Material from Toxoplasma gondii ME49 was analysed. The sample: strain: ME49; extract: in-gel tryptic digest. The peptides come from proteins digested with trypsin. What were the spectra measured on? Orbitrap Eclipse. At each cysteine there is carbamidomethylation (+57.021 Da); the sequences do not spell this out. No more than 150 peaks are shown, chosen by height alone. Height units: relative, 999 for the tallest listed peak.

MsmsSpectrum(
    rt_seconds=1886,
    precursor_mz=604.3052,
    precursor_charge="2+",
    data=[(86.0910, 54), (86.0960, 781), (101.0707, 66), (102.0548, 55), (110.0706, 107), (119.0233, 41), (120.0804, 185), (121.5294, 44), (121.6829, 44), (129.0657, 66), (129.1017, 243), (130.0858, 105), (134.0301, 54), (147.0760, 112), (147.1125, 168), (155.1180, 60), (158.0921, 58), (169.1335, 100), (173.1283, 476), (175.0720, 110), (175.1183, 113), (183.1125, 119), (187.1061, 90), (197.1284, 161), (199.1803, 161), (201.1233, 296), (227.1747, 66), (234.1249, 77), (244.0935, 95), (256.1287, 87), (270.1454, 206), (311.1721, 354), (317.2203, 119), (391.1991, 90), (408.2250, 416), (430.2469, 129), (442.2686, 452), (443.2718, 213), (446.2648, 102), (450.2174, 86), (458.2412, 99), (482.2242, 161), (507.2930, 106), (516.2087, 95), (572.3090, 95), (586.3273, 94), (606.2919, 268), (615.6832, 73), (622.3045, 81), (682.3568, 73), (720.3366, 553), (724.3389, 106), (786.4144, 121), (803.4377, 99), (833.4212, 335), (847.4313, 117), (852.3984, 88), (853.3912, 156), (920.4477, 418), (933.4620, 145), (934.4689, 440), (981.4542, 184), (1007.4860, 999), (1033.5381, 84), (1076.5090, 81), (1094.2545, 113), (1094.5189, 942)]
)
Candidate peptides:
1. ISSSLNCEGIK (prob. 99%)
Modifications: only the fixed ones
Calculated mass: 1206.5914 Da
Mass error: +3.6 ppm
Share of listed intensity explained: 52%
Backbone bonds with an ion: 9 of 10
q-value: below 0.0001
Protein match: Chorein N-terminal domain-containing protein (TGME49_306020, S8F1T0)
Residues: 1829-1839
Measured neutral mass: 1206.596 Da
Residues whose order the peaks leave open: G9-I10
Ions assigned: [(86.0960, "imm L/I"), (102.0548, "imm E"), (129.1017, "y1-H2O+"), (130.0858, "y1-NH3+"), (147.0760, "internal SS-CO"), (147.1125, "y1+"), (173.1283, "a2+"), (175.0720, "internal SS"), (183.1125, "b2-H2O+"), (201.1233, "b2+"), (270.1454, "b3-H2O+"), (317.2203, "y3+"), (446.2648, "y4+"), (606.2919, "y5+"), (720.3366, "y6+"), (833.4212, "y7+"), (920.4477, "y8+"), (1007.4860, "y9+"), (1076.5090, "y10-H2O+"), (1094.5189, "y10+")]